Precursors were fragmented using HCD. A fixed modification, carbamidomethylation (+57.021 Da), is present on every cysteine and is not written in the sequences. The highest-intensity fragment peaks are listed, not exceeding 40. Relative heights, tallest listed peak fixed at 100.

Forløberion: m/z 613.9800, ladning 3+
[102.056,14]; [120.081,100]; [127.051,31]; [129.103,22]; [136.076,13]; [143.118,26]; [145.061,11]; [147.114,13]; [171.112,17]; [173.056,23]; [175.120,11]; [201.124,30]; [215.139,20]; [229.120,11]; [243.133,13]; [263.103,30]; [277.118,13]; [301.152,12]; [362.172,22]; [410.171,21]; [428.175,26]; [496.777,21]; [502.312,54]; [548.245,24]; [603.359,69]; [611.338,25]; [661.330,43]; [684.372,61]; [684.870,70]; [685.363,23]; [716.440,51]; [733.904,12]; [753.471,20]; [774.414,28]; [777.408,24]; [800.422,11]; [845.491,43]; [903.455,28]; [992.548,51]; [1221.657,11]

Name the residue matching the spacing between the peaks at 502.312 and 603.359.
The match is threonine (T): gap 101.047, residue mass 101.048.

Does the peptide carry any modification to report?
No, nothing to report.

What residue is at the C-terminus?
It is lysine (K).

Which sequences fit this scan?
GDNSVFDIFELTGAARK - 0.99

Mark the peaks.
147.114 -> y1; 502.312 -> y5; 603.359 -> y6; 716.440 -> y7; 845.491 -> y8; 992.548 -> y9; 496.777 -> y9^2+; 684.372 -> y12^2+; 733.904 -> y13^2+; 777.408 -> y14^2+; 173.056 -> b2; 129.103 -> y1-H2O; 145.061 -> a2; 201.124 -> int(DI-CO); 215.139 -> int(LT); 229.120 -> int(DI); 243.133 -> int(EL); 263.103 -> int(FD); 277.118 -> int(FE); 301.152 -> int(NSV); 362.172 -> int(VFD); 102.056 -> imm. E; 120.081 -> imm. F; 684.870 -> y12^2+ isotope

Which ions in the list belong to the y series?
y1, y5, y6, y7, y8, y9, y12, y13 and y14.

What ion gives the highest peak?
m/z 120.081 = imm. F; the immonium ion of phenylalanine.

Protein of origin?
Thrombospondin-1 (THBS1, P07996), residues 26 to 42.

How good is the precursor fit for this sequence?
Theoretical m/z 613.9794; mass error +1.0 ppm.